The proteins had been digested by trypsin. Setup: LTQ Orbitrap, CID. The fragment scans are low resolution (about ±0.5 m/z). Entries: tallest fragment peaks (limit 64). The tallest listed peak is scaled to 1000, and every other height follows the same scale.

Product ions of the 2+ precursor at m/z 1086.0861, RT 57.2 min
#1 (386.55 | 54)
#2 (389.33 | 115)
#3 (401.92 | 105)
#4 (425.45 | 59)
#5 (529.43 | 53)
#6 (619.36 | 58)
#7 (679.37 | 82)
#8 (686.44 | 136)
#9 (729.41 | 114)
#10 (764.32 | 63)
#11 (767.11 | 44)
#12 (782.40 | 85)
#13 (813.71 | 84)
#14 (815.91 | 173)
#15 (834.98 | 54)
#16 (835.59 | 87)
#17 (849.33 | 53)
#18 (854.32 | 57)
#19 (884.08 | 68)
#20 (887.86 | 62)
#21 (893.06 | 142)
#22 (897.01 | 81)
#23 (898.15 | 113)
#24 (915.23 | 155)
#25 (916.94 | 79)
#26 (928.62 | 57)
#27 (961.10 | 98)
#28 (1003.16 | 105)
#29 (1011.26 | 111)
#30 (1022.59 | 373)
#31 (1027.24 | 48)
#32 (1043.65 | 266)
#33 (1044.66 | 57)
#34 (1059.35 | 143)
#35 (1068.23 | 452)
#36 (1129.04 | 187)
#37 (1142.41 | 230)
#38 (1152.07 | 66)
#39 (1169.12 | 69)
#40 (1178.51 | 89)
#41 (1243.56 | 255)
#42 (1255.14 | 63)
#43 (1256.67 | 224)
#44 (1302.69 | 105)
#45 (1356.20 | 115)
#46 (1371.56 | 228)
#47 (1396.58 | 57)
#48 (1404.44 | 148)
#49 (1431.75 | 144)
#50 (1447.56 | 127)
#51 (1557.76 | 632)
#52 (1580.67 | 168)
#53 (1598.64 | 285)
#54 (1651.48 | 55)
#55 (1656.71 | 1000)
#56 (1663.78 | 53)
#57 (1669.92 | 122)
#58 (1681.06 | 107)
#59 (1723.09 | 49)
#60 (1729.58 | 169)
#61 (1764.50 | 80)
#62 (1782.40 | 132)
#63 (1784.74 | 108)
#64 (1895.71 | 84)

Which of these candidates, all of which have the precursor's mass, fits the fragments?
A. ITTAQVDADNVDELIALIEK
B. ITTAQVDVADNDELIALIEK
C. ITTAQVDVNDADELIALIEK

Answer: A, ITTAQVDADNVDELIALIEK. Matched fragment ions of the b and y series: 18 for A, 14 for B and 14 for C.

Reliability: 90%
Annotated peaks: {"389.33": "y3", "686.44": "y6", "928.62": "y8", "1043.65": "y9", "1142.41": "y10", "1256.67": "y11", "1371.56": "y12", "1557.76": "y14", "1656.71": "y15", "1784.74": "y16", "893.06": "y16++", "729.41": "b7", "915.23": "b9", "1243.56": "b12", "1598.64": "b15", "1669.92": "b16", "1895.71": "b18", "884.08": "y16-H2O++", "782.40": "b8-H2O", "1580.67": "b15-H2O", "1044.66": "y9 M+1"}